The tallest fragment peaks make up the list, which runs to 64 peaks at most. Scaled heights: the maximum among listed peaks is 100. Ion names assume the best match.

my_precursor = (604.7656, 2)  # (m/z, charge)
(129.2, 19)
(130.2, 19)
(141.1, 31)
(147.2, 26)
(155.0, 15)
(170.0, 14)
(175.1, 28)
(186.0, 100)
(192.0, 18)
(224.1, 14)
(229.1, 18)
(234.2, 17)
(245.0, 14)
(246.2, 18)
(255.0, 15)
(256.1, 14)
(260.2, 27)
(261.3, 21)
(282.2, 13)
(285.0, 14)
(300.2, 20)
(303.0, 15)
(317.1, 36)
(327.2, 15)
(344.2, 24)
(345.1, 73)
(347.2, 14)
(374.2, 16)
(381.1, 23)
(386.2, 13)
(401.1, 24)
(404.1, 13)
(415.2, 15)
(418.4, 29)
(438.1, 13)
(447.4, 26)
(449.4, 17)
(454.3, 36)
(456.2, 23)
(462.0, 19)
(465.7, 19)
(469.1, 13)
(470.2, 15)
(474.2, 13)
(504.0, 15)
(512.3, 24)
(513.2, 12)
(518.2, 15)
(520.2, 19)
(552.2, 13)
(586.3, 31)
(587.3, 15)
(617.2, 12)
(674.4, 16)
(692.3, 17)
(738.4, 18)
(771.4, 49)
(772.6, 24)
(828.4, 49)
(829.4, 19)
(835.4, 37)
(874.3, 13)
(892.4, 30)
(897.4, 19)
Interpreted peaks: 147.2 -> y1 +K, 234.2 -> y2 +S, 381.1 -> y3 +M[+15.9949], 518.2 -> y4 +H, 738.4 -> y6 +GY, 835.4 -> y7 +P, 418.4 -> y7^2+, 892.4 -> y8 +G, 512.3 -> y9^2+ +M, 186.0 -> b2 +AN, 317.1 -> b3 +M, 374.2 -> b4 +G, 828.4 -> b8, 300.2 -> b3-17, 829.4 -> b8 M+1
Peptide: ANMGPGYHM[+15.9949]SK - 99%
Modifications: oxidation on M9 | Molecular formula: C50H77N15O16S2 | Precursor error: +4.3 ppm | Share of listed intensity explained: 32% | Cleavages seen: 8 of 10 | Order not fixed by the main ion series: A1-N2, G6-Y7

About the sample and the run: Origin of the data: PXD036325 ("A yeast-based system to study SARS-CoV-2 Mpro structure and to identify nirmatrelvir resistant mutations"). Species in the dataset: Saccharomyces cerevisiae and Caenorhabditis elegans. Run on Orbitrap Fusion Lumos. Low-resolution MS/MS; allow 0.5 m/z on fragment masses.